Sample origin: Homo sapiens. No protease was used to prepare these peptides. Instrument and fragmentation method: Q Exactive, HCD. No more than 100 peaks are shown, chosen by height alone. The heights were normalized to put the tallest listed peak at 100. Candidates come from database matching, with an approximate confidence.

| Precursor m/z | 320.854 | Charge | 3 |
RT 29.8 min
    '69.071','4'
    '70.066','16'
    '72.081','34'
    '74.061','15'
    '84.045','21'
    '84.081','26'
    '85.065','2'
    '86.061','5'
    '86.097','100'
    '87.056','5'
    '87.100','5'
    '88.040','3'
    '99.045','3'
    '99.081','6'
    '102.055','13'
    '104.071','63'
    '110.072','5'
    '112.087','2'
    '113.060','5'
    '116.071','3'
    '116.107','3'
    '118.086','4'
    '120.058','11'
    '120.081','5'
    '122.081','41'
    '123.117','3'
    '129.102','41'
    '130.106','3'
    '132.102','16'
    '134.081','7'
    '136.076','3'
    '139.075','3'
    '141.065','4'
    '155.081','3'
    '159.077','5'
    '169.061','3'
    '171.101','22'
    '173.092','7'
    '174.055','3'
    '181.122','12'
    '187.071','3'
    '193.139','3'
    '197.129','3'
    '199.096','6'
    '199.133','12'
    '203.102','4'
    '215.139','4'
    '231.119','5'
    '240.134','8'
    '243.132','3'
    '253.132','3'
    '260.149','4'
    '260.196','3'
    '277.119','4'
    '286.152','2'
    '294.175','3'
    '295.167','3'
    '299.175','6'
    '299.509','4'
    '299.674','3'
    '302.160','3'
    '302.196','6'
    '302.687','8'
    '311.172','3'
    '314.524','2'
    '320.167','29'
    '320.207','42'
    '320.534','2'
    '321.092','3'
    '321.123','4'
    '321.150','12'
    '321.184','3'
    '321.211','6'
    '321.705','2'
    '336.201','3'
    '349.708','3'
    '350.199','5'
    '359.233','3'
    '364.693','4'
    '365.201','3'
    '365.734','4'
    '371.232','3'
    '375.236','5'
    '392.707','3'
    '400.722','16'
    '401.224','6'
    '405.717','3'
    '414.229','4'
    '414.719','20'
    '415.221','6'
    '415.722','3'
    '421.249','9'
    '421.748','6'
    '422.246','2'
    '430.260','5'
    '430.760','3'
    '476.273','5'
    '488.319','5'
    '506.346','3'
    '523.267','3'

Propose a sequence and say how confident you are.
TENKIRSL
Confidence in the match: confident, 98%

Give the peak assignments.
a1+ 74.061, immonium E-H2O 84.045, immonium K-NH3 84.081, immonium L/I 86.097, immonium N 87.056, immonium L/I iso1 87.100, immonium E 102.055, immonium R-NH3 112.087, y1+ 132.102, a2+ 203.102, y6++ 365.734, y3+ 375.236, y7-H2O++ 421.249, y7-H2O++ iso1 421.748, y7-H2O++ iso2 422.246, y7++ 430.260, y7++ iso1 430.760, y4+ 488.319

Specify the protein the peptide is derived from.
Kelch-like protein 23 (KLHL23, Q8NBE8), residues 248 to 255.

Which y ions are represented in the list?
y1, y3, y4, y6 and y7.